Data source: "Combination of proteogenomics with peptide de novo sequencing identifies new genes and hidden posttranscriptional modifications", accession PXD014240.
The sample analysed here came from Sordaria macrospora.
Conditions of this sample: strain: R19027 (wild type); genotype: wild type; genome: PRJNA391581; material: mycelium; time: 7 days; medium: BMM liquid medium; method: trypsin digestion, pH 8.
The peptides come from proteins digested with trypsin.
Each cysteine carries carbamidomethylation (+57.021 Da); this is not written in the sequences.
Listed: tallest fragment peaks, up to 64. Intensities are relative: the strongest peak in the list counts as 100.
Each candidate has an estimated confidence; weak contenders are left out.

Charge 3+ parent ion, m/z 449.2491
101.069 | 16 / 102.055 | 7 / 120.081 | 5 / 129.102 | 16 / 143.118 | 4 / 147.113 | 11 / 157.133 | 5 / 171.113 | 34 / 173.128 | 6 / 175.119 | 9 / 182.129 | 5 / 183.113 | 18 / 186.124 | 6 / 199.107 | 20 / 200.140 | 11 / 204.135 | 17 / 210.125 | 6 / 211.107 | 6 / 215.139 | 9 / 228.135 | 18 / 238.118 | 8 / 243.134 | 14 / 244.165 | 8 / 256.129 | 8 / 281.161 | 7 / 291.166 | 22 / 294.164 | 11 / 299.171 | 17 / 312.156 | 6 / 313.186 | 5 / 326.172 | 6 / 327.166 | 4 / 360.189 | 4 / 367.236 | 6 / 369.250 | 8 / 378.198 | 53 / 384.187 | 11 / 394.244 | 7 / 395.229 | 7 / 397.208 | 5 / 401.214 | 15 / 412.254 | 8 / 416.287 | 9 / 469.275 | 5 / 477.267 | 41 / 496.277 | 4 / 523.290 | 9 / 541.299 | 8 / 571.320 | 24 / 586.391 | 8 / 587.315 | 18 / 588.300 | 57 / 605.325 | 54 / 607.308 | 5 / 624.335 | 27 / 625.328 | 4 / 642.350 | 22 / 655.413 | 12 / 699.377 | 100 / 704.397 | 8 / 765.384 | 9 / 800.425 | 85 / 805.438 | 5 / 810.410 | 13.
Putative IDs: {"QVALETVQVSSGK": "99%"}
Modified residues: none | Chemical formula: C57H100N16O21 | Theoretical neutral mass: 1344.7249 Da | Precursor mass error: +0.4 ppm | Bond coverage: 11 of 12 | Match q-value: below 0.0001 | Residues whose order the peaks leave open: Q1-V2
Peak assignments:
- 588.300: y6-NH3
- 605.325: y6
- 378.198: y4
- 477.267: y5
- 171.113: internal VA
- 624.335: b6-H2O
- 642.350: b6
- 291.166: y3
- 587.315: y6-H2O
- 228.135: b2
- 204.135: y2
- 299.171: b3
- 129.102: y1-H2O
- 243.134: internal LE
- 294.164: y6-H2O++
- 200.140: a2
- 147.113: y1
- 215.139: internal LE-CO
- 523.290: b5-H2O
- 541.299: b5
- 704.397: y7
- 412.254: b4
- 102.055: imm E
- 281.161: b3-H2O
- 395.229: b4-NH3
- 394.244: b4-H2O
- 210.125: b2-H2O
- 186.124: y2-H2O
- 211.107: b2-NH3
- 805.438: y8
- 360.189: y4-H2O
- 143.118: internal VA-CO